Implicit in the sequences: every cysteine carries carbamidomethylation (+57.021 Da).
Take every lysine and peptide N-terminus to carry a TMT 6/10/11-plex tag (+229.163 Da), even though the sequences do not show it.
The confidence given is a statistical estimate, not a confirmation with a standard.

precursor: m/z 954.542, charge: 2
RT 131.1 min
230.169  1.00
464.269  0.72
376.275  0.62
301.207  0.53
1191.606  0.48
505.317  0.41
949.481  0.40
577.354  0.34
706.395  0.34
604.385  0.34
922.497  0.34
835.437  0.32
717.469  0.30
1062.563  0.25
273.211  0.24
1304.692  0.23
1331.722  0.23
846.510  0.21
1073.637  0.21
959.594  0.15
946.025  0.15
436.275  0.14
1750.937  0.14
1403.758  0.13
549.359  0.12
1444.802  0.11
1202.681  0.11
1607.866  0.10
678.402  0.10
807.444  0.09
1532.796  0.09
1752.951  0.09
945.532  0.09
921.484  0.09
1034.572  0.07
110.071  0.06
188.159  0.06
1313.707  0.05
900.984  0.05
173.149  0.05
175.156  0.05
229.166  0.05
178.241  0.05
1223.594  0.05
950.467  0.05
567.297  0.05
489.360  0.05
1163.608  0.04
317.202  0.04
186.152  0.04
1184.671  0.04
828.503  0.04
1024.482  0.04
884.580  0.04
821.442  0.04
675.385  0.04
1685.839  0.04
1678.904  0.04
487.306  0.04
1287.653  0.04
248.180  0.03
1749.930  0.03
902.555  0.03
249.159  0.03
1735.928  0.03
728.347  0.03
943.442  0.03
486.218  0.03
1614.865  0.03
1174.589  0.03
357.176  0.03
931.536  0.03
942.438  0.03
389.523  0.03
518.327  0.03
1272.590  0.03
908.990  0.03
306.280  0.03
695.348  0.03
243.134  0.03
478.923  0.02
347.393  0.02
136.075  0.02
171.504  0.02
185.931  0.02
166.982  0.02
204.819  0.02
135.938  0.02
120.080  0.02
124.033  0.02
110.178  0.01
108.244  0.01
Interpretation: AYIEENLELVEK
Probability: 0.99
Modified residues: only the fixed ones
Elemental formula: C81[13C]8H144N16[15N]2O27
Calculated monoisotopic mass: 1907.0657 Da
Explained intensity: 81%
Source protein: C-1-tetrahydrofolate synthase, cytoplasmic (MTHFD1, A0ABI8A560)
Residues: 722-733
Taxon: Felis catus
Observed mass: 1907.069 Da
Annotation: 230.169 cleaved tag | 464.269 b(2) | 376.275 y(1) | 301.207 b(1) | 1191.606 b(8) | 505.317 y(2) | 949.481 b(6) | 577.354 b(3) | 706.395 b(4) | 604.385 y(3) | 835.437 b(5) | 717.469 y(4) | 1062.563 b(7) | 273.211 a(1) | 1304.692 b(9) | 1331.722 y(9) | 846.510 y(5) | 1073.637 y(7) | 959.594 y(6) | 946.025 precursor-NH3^2 | 436.275 a(2) | 1403.758 b(10) | 549.359 a(3) | 1444.802 y(10) | 1202.681 y(8) | 1607.866 y(11) | 678.402 a(4) | 807.444 a(5) | 1532.796 b(11) | 945.532 precursor-H2O^2 | 921.484 a(6) | 1034.572 a(7) | 1313.707 y(9)-H2O | 1163.608 a(8) | 1184.671 y(8)-H2O | 828.503 y(5)-H2O | 487.306 y(2)-H2O | 1287.653 b(9)-NH3 | 486.218 IEEN internal | 1174.589 b(8)-NH3 | 357.176 ENL internal | 243.134 IE internal | 136.075 Y immonium

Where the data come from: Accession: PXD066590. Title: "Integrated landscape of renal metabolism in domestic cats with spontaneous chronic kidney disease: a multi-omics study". The sample originates from Felis catus. The sample: material: kidney cortex. Peptides were produced with trypsin as the protease. The mass spectrometer used for acquisition was Orbitrap Fusion Lumos.